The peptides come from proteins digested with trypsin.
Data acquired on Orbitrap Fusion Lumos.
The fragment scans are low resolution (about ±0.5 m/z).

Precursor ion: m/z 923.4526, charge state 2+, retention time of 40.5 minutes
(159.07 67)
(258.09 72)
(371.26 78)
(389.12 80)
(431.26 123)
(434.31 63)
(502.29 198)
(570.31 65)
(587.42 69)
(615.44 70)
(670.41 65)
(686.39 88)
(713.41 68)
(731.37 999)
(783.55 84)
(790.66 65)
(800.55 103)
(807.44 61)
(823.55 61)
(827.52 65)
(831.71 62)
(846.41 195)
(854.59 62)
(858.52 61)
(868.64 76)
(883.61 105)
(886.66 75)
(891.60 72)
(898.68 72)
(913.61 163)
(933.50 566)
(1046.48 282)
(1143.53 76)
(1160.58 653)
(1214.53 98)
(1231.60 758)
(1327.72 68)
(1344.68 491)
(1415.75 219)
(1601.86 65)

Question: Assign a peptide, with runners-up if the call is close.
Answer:
- LMWALANLSDPAEAMGR (0.99)

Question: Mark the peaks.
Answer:
| m/z | ion |
|---|---|
| 434.31 | y4 |
| 731.37 | y7 |
| 846.41 | y8 |
| 933.50 | y9 |
| 1046.48 | y10 |
| 1160.58 | y11 |
| 1231.60 | y12 |
| 1344.68 | y13 |
| 1415.75 | y14 |
| 1601.86 | y15 |
| 431.26 | b3 |
| 502.29 | b4 |
| 615.44 | b5 |
| 686.39 | b6 |
| 800.55 | b7 |
| 913.61 | b8 |
| 713.41 | y7-H2O |
| 1143.53 | y11-NH3 |
| 1214.53 | y12-NH3 |
| 1327.72 | y13-NH3 |
| 783.55 | b7-NH3 |
| 587.42 | a5 |
| 159.07 | imm W |

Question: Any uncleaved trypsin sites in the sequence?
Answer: Zero missed sites.

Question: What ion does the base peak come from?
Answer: m/z: 731.37 | Ion: y7 | Description: the last 7 residues (PAEAMGR), charge 1+

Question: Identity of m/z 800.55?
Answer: m/z 800.55 is labelled b7, which refers to the first 7 residues (LMWALAN), charge 1+.